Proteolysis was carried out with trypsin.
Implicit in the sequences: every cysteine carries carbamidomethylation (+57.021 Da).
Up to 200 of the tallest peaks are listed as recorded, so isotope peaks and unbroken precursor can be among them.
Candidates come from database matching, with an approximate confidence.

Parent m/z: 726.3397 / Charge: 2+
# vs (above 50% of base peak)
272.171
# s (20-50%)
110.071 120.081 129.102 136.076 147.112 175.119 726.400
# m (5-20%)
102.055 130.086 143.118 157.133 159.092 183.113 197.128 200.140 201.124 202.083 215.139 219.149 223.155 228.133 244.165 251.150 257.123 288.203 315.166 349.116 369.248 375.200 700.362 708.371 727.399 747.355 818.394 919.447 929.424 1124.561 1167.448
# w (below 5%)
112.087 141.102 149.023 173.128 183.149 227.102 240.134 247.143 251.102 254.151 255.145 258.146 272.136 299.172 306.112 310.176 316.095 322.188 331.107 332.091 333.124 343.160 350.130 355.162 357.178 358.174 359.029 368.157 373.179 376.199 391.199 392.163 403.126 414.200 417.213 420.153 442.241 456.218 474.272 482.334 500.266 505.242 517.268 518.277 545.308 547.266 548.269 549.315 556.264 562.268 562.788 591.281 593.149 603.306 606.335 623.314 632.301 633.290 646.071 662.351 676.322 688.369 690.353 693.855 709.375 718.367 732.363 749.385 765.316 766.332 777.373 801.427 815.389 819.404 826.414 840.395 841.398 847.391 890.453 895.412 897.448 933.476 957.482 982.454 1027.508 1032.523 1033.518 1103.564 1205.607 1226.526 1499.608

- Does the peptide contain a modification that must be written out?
  Yes, report oxidation on M3.

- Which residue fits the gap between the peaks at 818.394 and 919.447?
  With a residue mass of 101.048, threonine (T) matches the gap of 101.053.

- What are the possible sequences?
  NSM[Oxidation]ALTAASTTDPR
Assignment confidence: 99%

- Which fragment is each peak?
    272.171 y2
  175.119 y1
  919.447 y9
  349.116 b3
  747.355 y7
  818.394 y8
  202.083 b2
  112.087 imm(R-NH3)
  255.145 y2-NH3
  420.153 b4
  1032.523 y10
  1103.564 y11
  332.091 b3-NH3
  331.107 b3-H2O
  306.112 int(SM[Oxidation]A)
  676.322 y6
  403.126 b4-NH3
  819.404 y8 isotope
  1033.518 y10 isotope